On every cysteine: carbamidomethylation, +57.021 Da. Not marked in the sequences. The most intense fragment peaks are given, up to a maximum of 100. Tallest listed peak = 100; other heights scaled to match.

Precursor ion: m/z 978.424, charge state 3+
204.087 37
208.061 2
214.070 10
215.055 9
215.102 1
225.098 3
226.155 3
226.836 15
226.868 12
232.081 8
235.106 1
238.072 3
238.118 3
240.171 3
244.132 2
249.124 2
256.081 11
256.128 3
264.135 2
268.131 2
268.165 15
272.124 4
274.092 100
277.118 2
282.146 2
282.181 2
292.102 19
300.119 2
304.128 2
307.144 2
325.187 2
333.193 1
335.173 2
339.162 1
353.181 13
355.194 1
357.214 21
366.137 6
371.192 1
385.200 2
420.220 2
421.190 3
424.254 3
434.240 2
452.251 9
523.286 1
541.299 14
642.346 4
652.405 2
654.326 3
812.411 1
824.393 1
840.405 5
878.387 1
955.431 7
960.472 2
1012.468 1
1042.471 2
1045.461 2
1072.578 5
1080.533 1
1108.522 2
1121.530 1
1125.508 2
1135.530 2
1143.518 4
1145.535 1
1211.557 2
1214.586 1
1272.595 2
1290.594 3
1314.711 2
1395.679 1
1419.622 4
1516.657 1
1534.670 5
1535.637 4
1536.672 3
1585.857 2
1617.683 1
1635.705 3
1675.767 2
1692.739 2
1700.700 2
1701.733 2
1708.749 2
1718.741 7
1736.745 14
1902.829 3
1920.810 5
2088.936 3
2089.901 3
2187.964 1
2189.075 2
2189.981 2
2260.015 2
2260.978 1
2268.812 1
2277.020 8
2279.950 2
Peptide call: GKFSSFWDSTFEDTTPSPAVA + O-linked sugar of composition HexNAc1Hex1NeuAc1 (+656.228 Da) (site open) (fairly high)
Annotation:
mz,ion
357.21,y4
541.30,y6
642.35,y7
333.19,b3
420.22,b4
654.33,b6
840.41,b7
955.43,b8
1042.47,b9
1143.52,b10
1290.59,b11
1419.62,b12
1534.67,b13
1635.71,b14
1736.75,b15
1920.81,b17
2088.94,b19
2187.96,b20
523.29,y6-H2O
1125.51,b10-H2O
1516.66,b13-H2O
1617.68,b14-H2O
1718.74,b15-H2O
1902.83,b17-H2O
812.41,a7
1708.75,a15
204.09,ox HexNAc
274.09,ox NeuAc-H2O
292.10,ox NeuAc
366.14,ox HexHexNAc
2277.02,Y0
235.11,int(FS)
238.12,int(SPA-H2O)
249.12,int(TF)
256.13,int(SPA)
264.14,int(PSP-H2O)
268.17,int(PAV)
277.12,int(FE)
282.15,int(PSP)
353.18,int(PSPA)
421.19,int(SFW)
452.25,int(PSPAV)

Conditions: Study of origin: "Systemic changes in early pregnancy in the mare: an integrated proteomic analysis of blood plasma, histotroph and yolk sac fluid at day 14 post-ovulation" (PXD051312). The material is from Equus caballus. The study examines systemic proteome changes in early equine pregnancy by comparing blood plasma from pregnant and non-pregnant Thoroughbred mares at day 14 after ovulation. Plasma results were aligned with proteomes of uterine fluid (histotroph) and conceptus yolk sac fluid from 14-day pregnant mares. Sample conditions: health: non-pregnant; time: day 14 post-ovulation. Digest: trypsin. Note that fragmentation was by HCD.